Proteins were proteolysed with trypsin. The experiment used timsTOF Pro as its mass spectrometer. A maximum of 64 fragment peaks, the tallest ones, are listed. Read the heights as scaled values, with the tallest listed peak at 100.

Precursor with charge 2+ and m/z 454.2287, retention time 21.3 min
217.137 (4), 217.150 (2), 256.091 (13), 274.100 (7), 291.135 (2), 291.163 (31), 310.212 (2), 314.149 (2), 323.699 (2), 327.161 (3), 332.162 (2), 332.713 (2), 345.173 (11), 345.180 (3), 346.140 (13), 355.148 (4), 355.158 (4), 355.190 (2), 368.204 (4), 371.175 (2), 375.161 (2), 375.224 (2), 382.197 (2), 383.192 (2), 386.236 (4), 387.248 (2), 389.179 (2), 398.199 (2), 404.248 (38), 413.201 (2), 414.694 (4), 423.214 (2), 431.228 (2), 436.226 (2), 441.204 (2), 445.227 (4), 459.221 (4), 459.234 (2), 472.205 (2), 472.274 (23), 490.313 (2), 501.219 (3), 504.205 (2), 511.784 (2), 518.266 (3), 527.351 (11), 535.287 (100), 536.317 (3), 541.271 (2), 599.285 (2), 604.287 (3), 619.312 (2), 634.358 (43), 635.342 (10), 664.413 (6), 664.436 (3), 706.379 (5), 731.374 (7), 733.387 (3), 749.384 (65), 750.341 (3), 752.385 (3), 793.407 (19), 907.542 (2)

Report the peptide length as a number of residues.
It contains 9 residues.

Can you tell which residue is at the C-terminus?
Lysine (K)

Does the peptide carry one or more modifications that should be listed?
No modification to report.

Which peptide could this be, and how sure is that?
  GTDVMLSGK (near certain, 99%)

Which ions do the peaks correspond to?
291.163 [y3+], 404.248 [y4+], 535.287 [y5+], 634.358 [y6+], 749.384 [y7+], 274.100 [b3+], 504.205 [b5+], 386.236 [y4-H2O+], 518.266 [y5-NH3+], 731.374 [y7-H2O+], 256.091 [b3-H2O+], 355.158 [b4-H2O+], 599.285 [b6-H2O+], 445.227 [parent-H2O++], 314.149 [MLS-H2O internal], 332.162 [MLS internal], 346.140 [DVM internal], 431.228 [VMLS internal], 459.221 [DVML internal]

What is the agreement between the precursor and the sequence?
The calculated m/z comes out at 454.2313, for an error of -5.7 ppm.

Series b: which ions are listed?
b3 and b5.